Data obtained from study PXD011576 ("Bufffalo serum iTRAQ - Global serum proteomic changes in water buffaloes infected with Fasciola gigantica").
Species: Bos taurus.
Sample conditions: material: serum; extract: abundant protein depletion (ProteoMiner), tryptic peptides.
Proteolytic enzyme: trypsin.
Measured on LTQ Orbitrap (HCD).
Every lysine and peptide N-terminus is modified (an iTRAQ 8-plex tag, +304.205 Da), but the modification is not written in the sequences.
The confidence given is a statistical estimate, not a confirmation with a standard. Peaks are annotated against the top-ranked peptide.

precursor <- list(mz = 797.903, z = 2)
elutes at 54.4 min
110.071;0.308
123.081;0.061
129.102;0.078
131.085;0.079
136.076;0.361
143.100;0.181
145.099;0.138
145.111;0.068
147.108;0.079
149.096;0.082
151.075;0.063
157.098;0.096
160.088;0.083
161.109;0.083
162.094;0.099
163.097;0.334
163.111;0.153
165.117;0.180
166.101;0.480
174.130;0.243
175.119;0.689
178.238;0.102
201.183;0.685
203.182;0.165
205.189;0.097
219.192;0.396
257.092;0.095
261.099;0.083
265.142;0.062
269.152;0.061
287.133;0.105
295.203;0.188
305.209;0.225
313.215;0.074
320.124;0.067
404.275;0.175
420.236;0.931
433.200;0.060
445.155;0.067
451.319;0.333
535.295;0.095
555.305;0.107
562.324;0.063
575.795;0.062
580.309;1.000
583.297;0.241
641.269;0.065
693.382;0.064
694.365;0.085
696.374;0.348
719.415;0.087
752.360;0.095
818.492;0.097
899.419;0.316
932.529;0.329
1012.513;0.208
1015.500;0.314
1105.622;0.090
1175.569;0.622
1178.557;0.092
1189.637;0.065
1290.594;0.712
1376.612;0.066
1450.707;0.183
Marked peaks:
mz,ion
580.309,y4
420.236,b1
175.119,y1
1175.569,y9
136.076,Imm-Y
696.374,b3
899.419,y7
1015.500,b6
583.297,b2
1012.513,y8
555.305,a2
287.133,y2-NH3
752.360,y6
1178.557,b7
320.124,int(FGD)
Potential peptides: {"DYIFGDYIER": "high"}
PTMs: only the fixed ones
Molecular formula: C67[13C]7H107N16[15N]O22
Cleavages seen: 7 of 9
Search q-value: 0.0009
Source protein: Inter-alpha-trypsin inhibitor heavy chain H3 (ITIH3, P56652)
Neutral mass: 1593.791 Da
Order not fixed by the main ion series: G5-D6, I8-E9